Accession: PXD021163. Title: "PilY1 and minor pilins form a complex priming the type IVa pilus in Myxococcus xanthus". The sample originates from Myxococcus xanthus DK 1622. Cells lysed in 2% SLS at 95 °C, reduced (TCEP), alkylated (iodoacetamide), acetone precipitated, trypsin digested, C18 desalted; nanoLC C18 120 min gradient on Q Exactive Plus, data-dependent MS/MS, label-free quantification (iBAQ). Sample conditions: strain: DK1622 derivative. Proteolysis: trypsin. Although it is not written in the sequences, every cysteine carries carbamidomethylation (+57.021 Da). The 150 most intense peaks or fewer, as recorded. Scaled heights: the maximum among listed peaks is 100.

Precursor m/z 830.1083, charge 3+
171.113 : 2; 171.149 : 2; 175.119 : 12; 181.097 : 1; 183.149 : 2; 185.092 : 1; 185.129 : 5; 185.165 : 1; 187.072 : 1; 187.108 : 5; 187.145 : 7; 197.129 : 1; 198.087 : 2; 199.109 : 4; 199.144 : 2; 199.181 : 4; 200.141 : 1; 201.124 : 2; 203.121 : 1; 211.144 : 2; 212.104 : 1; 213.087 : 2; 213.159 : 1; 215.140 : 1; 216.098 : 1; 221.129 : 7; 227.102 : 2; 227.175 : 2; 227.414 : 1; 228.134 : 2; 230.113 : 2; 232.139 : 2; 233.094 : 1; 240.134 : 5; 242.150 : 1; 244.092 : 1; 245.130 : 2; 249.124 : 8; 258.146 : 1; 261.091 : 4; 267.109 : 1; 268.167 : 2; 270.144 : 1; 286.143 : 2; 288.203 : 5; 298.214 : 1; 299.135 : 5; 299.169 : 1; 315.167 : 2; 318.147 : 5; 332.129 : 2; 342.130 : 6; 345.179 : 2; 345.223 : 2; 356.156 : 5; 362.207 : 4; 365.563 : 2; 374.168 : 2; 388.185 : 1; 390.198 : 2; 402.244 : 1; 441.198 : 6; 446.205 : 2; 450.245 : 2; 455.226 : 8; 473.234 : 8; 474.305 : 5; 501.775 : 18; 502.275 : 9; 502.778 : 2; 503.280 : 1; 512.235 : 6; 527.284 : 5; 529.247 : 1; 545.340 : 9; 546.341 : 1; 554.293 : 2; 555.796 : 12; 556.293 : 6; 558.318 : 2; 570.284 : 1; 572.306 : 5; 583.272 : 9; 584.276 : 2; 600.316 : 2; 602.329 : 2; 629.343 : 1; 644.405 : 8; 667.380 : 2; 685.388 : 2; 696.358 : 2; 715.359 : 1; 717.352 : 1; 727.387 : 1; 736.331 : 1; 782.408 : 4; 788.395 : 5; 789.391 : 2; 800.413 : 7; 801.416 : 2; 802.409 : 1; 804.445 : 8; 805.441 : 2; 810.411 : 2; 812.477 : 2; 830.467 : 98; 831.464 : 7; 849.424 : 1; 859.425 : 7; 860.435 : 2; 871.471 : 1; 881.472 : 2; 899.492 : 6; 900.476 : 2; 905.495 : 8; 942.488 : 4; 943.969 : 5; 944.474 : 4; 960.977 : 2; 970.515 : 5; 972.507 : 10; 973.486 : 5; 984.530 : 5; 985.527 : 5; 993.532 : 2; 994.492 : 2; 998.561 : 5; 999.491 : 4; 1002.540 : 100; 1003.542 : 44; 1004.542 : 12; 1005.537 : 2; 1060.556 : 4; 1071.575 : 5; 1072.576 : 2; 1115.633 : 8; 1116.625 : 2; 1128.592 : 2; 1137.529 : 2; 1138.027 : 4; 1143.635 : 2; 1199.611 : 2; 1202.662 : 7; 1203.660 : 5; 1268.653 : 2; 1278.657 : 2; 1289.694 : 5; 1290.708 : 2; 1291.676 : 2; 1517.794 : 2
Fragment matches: 175.119 (y1 +R) | 288.203 (y2 +L) | 474.305 (y4 +SV) | 545.340 (y5 +A) | 644.405 (y6 +V) | 804.445 (y7 +C) | 905.495 (y8 +T) | 1002.540 (y9 +P) | 501.775 (y9++) | 1115.633 (y10 +L) | 558.318 (y10++) | 1202.662 (y11 +S) | 1289.694 (y12 +S) | 187.108 (b2 +VS) | 258.146 (b3 +A) | 345.179 (b4 +S) | 473.234 (b6 +GA) | 572.306 (b7 +V) | 685.388 (b8 +L) | 800.413 (b9 +D) | 899.492 (b10 +V) | 970.515 (b11 +A) | 1071.575 (b12 +T) | 1128.592 (b13 +G) | 1199.611 (b14 +A) | 984.530 (y9-H2O) | 985.527 (y9-NH3) | 240.134 (b3-H2O) | 455.226 (b6-H2O) | 554.293 (b7-H2O) | 667.380 (b8-H2O) | 782.408 (b9-H2O) | 881.472 (b10-H2O) | 1268.653 (b15-H2O) | 171.113 (AV internal) | 181.097 (PT-H2O internal) | 183.149 (LP-CO internal) | 185.165 (VL-CO internal) | 198.087 (ASG-H2O internal) | 199.109 (PT internal) | 201.124 (SL internal) | 211.144 (LP internal) | 212.104 (ATG-H2O internal) | 213.159 (VL internal) | 216.098 (ASG internal) | 228.134 (GAV internal) | 230.113 (ATG internal) | 286.143 (DVA internal) | 315.167 (SGAV internal) | 529.247 (PTCVA internal) | 502.275 (y9++ iso1) | 502.778 (y9++ iso2) | 503.280 (y9++ iso3) | 546.341 (y5 iso1) | 801.416 (b9 iso1) | 805.441 (y7 iso1) | 1003.542 (y9 iso1) | 1004.542 (y9 iso2) | 1005.537 (y9 iso3) | 1072.576 (b12 iso1) | 1203.660 (y11 iso1) | 1290.708 (y12 iso1)
Call: VSASGAVLDVATGASSLPTCVASVLR (very strong, 99%)
Chemical formula: C105H182N30O37S | Intensity explained: 52% | Bonds covered: 22 of 25 | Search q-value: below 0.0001 | Protein's organism: Myxococcus xanthus | Order not fixed by the main ion series: V1-S2, G5-A6, S23-V24